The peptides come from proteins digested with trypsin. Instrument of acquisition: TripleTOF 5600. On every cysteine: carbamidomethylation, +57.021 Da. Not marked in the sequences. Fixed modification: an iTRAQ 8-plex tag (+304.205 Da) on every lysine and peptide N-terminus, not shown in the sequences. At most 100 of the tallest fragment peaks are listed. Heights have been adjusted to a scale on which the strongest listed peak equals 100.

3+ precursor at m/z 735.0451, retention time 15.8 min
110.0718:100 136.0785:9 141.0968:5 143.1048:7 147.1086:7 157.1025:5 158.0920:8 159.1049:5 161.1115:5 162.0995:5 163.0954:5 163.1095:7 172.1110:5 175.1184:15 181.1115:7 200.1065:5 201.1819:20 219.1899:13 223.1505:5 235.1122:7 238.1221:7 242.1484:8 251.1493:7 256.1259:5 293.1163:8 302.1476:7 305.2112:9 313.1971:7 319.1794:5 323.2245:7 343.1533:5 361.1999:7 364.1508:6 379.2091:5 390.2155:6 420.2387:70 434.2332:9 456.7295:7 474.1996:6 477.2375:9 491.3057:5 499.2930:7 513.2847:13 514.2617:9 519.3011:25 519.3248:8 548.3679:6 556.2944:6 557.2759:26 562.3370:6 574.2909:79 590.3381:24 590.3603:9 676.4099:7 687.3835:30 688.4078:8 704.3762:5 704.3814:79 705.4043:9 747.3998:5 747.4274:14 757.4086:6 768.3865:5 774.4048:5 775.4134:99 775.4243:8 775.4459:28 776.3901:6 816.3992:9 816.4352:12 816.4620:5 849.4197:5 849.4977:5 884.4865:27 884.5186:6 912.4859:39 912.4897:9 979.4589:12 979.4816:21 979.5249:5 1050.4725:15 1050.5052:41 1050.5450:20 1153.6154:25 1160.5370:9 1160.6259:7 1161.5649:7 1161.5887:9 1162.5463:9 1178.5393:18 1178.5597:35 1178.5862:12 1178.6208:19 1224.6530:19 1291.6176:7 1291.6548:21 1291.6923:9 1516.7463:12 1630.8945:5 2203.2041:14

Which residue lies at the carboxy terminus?
Arginine, i.e. R.

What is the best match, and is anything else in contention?
DVANAHIQAYEIPSASGR
Confidence in the match: 99%
Next best: none

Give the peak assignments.
ion	m/z
imm H	110.07
imm Y	136.08
y1-17	158.09
y1	175.12
internal IQ	242.15
internal HI	251.15
internal PSA	256.13
y3-17	302.15
cleaved tag	305.21
internal AYE	364.15
internal HIQ	379.21
y4	390.22
b1	420.24
y5	477.24
a2	491.31
b7^2+	513.28
b2	519.30
y6-18	556.29
y6-17	557.28
a3	562.34
y6	574.29
b3	590.34
y7	687.38
b4	704.38
a5	747.43
b5-18	757.41
b5	775.42
y8	816.44
a6	884.49
b6	912.49
y9	979.48
y10	1050.51
b8	1153.62
y11-17	1161.56
y11	1178.59
b9	1224.65
y12	1291.65
b11	1516.75

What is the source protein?
NAD-dependent epimerase/dehydratase domain-containing protein (Ahy_A03g013814, A0A445DW90), residues 234 to 251 (shared; other genes: 3).

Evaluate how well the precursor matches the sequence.
-9.1 ppm, based on a calculated m/z of 735.0518.

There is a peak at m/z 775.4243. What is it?
It is b5 at m/z 775.4243: the first 5 residues (DVANA), charge 1+.